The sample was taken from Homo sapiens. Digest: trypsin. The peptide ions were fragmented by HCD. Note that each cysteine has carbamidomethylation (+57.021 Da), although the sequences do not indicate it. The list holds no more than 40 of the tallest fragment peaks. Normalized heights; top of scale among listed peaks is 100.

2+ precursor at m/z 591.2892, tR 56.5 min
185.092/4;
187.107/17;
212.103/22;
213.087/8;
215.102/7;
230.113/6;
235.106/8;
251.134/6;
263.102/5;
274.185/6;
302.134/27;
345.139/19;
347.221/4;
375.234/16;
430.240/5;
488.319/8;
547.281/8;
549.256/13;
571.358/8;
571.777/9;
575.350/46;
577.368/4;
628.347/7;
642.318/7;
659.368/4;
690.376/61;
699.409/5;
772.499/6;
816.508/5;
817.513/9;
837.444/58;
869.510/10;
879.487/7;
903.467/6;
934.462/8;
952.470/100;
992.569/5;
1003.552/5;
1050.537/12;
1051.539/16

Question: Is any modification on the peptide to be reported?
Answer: Yes, it has carbamylation on the N-terminus.

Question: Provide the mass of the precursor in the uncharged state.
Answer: Evaluating 2 × (m/z − 1.00728) gives 1180.564 Da.

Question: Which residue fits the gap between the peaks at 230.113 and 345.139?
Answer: A gap of 115.026 fits aspartate (D), residue mass 115.027.

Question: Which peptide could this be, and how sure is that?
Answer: (carb)-SVDFDSLTVR (near certain)

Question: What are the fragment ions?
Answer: 187.107 is internal VD-CO | 212.103 is b2-H2O | 215.102 is internal VD | 230.113 is b2 | 235.106 is internal DF-CO | 263.102 is internal DF | 274.185 is y2 | 345.139 is b3 | 375.234 is y3 | 488.319 is y4 | 575.350 is y5 | 690.376 is y6 | 837.444 is y7 | 934.462 is y8-H2O | 952.470 is y8 | 1051.539 is y9

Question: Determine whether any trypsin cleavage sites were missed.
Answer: No missed cleavages.